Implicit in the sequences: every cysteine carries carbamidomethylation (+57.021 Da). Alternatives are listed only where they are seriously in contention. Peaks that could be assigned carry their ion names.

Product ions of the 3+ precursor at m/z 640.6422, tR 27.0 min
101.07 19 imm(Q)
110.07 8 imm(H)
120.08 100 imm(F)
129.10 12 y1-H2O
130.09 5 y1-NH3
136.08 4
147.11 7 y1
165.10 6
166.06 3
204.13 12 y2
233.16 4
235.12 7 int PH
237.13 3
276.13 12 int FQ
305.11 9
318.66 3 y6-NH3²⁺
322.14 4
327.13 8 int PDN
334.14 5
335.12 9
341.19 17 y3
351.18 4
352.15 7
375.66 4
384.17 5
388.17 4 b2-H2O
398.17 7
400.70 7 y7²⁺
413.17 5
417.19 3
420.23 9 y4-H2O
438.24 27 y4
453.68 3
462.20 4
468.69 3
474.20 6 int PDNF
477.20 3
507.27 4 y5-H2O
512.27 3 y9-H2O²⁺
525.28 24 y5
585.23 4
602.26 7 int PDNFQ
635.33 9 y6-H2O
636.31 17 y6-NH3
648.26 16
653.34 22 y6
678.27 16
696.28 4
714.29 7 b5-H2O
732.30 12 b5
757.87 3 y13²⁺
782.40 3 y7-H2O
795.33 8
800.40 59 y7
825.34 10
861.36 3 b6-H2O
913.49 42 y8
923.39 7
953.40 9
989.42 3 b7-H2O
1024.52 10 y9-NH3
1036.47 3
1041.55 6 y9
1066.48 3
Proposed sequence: DK[Hex]PDNFQLFQSPHGK, probability 0.90
PTMs: a hexose on K2
Elemental formula: C85H126N22O29
Precursor mass error: -0.7 ppm
Cleavages seen: 11 of 14
From protein: Serotransferrin (TF, Q29443)
Protein's organism: Bos taurus
Residues the ladder does not order: D1-K2, P3-N5

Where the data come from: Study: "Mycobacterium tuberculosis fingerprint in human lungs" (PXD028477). Species listed for the study: Homo sapiens and Mycobacterium tuberculosis H37Rv. Enzyme used for proteolysis: trypsin. Run on Q Exactive HF-X.